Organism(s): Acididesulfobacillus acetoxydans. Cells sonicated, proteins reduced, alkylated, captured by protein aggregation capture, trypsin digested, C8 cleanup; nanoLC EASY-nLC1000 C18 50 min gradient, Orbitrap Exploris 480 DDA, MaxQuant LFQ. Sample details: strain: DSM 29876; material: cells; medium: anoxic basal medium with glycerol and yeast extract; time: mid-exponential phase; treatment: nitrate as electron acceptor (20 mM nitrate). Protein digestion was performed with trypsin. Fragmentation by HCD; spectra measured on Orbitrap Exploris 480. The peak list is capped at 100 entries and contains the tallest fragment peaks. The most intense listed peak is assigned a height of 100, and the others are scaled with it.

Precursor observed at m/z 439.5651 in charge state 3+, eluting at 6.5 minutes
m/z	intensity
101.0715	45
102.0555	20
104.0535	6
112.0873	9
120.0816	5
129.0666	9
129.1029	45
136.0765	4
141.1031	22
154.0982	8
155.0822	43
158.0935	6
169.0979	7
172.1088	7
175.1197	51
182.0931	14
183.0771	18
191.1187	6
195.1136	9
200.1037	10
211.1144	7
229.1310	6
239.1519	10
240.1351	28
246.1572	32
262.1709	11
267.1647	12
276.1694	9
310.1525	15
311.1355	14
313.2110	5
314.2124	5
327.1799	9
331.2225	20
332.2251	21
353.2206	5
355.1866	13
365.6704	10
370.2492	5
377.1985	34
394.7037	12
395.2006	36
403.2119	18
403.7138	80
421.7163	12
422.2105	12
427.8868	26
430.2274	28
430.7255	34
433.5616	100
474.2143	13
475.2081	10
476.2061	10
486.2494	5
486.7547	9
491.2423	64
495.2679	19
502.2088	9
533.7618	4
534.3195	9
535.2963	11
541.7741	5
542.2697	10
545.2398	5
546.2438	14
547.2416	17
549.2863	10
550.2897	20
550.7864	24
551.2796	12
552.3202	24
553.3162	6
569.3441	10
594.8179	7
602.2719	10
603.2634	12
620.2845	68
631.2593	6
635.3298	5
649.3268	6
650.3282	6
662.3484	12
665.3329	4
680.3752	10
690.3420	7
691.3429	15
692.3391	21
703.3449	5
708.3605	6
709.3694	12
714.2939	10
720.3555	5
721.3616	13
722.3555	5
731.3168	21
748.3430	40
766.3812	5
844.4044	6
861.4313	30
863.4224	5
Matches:
1. QAQKLQENMAR | high
Mods: none | Monoisotopic mass: 1315.6667 Da | Mass error: +5.2 ppm | Matched intensity: 49% | Cleavages seen: 10 of 10 | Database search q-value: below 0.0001 | Taxon: Acididesulfobacillus acetoxydans | Observed mass: 1315.673 Da | Residues whose order the peaks leave open: none
Annotated peaks:
mz,ion
175.1197,y1+
246.1572,y2+
377.1985,y3+
491.2423,y4+
620.2845,y5+
748.3430,y6+
861.4313,y7+
495.2679,y8++
594.8179,y10++
200.1037,b2+
569.3441,b5+
158.0935,y1-NH3+
229.1310,y2-NH3+
474.2143,y4-NH3+
602.2719,y5-H2O+
603.2634,y5-NH3+
731.3168,y6-NH3+
365.6704,y6-H2O++
844.4044,y7-NH3+
422.2105,y7-H2O++
486.7547,y8-NH3++
550.2897,y9-H2O++
550.7864,y9-NH3++
182.0931,b2-H2O+
183.0771,b2-NH3+
310.1525,b3-H2O+
311.1355,b3-NH3+
552.3202,b5-NH3+
276.1694,b5-H2O++
680.3752,b6-NH3+
101.0715,a1+
172.1088,a2+
433.5616,precursor-H2O+++
370.2492,int QKL
102.0555,Imm-E
104.0535,Imm-M
112.0873,Imm-R-NH3